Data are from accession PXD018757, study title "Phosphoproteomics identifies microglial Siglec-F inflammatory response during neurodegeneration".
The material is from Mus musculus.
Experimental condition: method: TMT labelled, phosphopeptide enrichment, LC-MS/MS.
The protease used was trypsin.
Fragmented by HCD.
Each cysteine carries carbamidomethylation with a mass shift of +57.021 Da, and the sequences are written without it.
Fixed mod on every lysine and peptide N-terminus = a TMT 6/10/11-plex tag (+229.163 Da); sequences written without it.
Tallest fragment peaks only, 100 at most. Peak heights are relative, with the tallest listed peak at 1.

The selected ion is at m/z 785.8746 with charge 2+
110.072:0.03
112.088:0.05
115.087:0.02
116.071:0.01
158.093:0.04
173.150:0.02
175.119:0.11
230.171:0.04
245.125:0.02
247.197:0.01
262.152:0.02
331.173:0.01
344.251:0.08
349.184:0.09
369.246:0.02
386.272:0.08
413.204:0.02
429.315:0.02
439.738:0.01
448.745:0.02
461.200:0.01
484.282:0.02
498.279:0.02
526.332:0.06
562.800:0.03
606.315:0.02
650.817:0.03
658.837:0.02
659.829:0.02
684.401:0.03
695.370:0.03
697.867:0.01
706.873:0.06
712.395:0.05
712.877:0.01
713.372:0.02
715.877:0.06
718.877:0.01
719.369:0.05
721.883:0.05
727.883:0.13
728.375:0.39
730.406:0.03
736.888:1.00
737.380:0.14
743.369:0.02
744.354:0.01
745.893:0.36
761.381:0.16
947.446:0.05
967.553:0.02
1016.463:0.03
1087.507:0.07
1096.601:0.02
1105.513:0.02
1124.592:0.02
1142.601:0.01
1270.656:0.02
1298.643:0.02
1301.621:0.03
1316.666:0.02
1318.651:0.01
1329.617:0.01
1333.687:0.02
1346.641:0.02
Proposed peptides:
  RAS(ph)GEPSVESSR (prob. 99%)
Formula: C57[13C]4H105N19[15N]O26P
Calculated monoisotopic mass: 1569.7351 Da
Precursor error: -0.3 ppm
Intensity explained: 52%
Bonds covered: 6 of 11
Source protein: Dihydropyrimidinase-related protein 2 (Dpysl2, A0AAQ4VMY7)
Order taken from the database: A2-S3, G4-E5, P6-E9
Peaks accounted for:
m/z 112.088: R-NH3 immonium
m/z 158.093: y_1-NH3
m/z 175.119: y_1
m/z 230.171: whole tag
m/z 245.125: y_2-NH3
m/z 262.152: y_2
m/z 331.173: y_3-H2O
m/z 349.184: y_3
m/z 386.272: b_1
m/z 413.204: internal-EPSV
m/z 429.315: a_2
m/z 448.745: b_7-H3PO4^2
m/z 461.200: y_4-NH3
m/z 498.279: b_8-H3PO4^2
m/z 526.332: b_3-H3PO4
m/z 562.800: b_9-H3PO4^2
m/z 606.315: b_10-H3PO4^2
m/z 712.395: b_5-H3PO4
m/z 736.888: precursor-H3PO4^2
m/z 743.369: y_7-H2O
m/z 744.354: y_7-NH3
m/z 761.381: y_7
m/z 947.446: y_9
m/z 1016.463: y_10-H3PO4
m/z 1087.507: y_11-H3PO4
m/z 1124.592: b_9-H3PO4